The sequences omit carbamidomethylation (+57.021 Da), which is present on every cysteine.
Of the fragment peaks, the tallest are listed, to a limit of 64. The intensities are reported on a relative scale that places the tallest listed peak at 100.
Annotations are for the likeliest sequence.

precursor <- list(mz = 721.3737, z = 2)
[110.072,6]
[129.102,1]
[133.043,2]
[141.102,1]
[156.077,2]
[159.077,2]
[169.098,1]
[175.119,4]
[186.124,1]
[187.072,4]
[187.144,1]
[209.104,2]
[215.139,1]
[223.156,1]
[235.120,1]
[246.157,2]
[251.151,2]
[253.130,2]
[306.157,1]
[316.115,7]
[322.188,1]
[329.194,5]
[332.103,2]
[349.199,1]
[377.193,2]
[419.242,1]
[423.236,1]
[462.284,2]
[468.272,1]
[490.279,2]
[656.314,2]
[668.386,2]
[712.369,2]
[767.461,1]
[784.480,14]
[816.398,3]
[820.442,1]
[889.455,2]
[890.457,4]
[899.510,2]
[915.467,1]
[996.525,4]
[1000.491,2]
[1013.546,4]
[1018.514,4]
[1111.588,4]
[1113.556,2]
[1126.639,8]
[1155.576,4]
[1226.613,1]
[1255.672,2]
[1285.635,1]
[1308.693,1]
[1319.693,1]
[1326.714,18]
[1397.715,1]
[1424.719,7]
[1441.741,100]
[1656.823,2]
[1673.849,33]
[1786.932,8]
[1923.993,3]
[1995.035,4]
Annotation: {"159.077": "a2", "175.119": "y1", "187.072": "b2", "316.115": "b3", "329.194": "y3", "468.272": "y4-NH3", "668.386": "y6-NH3", "712.369": "precursor-H2O^2", "767.461": "y7-NH3", "784.480": "y7", "899.510": "y8", "996.525": "y9-NH3", "1013.546": "y9", "1113.556": "b10", "1126.639": "y10", "1255.672": "y11", "1308.693": "y12-H2O", "1326.714": "y12", "1441.741": "precursor"}
Rank 1: DAEINDVTVRPGR
Certainty: 99%
Chemical formula: C59H100N20O22
Theoretical neutral mass: 1440.7321 Da
Precursor error: +0.5 ppm
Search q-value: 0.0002
Protein: Oxidoreductase (SRIMR7_11770, A0ABY3YYB3)
Residues the ladder does not order: V7-R10, P11-G12

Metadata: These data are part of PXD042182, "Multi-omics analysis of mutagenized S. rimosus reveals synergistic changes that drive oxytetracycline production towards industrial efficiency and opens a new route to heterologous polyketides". Species: Streptomyces rimosus subsp. rimosus. Sample details: material: cells. Protease used: trypsin. Recorded on Q Exactive HF. The software merged each recognised isotope cluster into one peak at charge 1.